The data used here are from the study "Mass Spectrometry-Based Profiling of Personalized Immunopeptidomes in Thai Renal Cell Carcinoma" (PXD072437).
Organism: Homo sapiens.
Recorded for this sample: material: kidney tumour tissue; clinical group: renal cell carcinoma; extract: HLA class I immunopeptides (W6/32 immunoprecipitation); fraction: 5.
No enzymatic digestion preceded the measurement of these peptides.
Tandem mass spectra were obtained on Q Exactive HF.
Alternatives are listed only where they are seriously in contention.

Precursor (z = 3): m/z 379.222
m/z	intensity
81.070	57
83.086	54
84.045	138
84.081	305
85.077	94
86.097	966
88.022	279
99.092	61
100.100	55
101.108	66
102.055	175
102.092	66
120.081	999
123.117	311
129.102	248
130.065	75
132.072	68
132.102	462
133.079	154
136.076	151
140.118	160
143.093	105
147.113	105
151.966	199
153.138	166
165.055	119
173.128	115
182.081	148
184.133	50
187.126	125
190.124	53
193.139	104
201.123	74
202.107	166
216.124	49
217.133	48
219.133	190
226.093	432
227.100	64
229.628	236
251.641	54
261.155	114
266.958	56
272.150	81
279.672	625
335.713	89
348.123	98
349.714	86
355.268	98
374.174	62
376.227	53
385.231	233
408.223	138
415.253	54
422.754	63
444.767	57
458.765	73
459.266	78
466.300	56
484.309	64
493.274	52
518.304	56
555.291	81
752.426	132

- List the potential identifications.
  #1 KLIEPFFNK [98%]

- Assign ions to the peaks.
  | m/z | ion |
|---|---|
| 147.11 | y1 |
| 261.16 | y2 |
| 408.22 | y3 |
| 555.29 | y4 |
| 355.27 | b3 |
| 484.31 | b4 |
| 129.10 | y1-18 |
| 466.30 | b4-18 |
| 101.11 | a1 |
| 84.05 | immonium E-18 |
| 84.08 | immonium K-17 |
| 86.10 | immonium L/I |
| 102.06 | immonium E |
| 120.08 | immonium F |